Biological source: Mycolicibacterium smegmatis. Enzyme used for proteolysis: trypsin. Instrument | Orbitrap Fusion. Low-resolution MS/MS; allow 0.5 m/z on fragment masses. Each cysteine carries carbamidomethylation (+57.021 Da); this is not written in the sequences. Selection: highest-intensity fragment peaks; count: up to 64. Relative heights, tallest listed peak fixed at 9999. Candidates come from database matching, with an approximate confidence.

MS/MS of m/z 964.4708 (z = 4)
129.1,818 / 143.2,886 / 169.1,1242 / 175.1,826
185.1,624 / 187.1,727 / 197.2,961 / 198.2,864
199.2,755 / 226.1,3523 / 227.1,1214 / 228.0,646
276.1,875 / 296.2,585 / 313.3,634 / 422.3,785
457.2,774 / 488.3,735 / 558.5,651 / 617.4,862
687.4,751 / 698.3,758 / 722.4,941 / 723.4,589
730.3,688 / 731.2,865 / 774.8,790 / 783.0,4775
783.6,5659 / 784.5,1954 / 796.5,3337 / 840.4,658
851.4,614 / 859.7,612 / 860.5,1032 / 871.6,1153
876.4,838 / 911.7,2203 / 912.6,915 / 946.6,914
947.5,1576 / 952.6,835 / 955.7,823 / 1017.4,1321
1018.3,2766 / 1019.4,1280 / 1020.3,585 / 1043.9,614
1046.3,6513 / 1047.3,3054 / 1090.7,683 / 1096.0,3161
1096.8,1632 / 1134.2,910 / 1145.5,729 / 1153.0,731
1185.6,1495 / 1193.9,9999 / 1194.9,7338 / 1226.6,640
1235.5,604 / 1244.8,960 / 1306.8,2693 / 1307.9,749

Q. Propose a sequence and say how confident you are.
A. AAADQETDTDPEPQPVVGPDAADHRPTVMLLGGGALSR
Certainty: almost certain
Close rivals: none found

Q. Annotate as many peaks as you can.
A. [(143.2, "b2"), (175.1, "y1"), (422.3, "y9²⁺"), (457.2, "b5"), (617.4, "y7"), (687.4, "b7"), (730.3, "y8"), (783.0, "y15²⁺"), (796.5, "y24³⁺"), (840.4, "y16²⁺"), (876.4, "y17²⁺"), (911.7, "y18²⁺ or b18²⁺"), (946.6, "y28³⁺"), (1017.4, "b20²⁺ or y20²⁺"), (1018.3, "b10"), (1019.4, "b10+i"), (1043.9, "b21-H2O²⁺"), (1046.3, "y21²⁺"), (1090.7, "y32³⁺"), (1096.0, "y22²⁺"), (1193.9, "y24²⁺")]

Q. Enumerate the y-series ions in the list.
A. y1, y7, y8, y9, y15, y16, y17, y21, y22, y24, y28 and y32.

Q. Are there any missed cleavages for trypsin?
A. No.

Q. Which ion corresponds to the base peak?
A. The annotation at m/z 1193.9 is y24²⁺, which stands for the last 24 residues (PVVGPDAADHRPTVMLLGGGALSR), charge 2+.

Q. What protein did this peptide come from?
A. Phosphoribosylglycinamide formyltransferase 2 Purt (purT, I7F6L3), residues 72 to 109.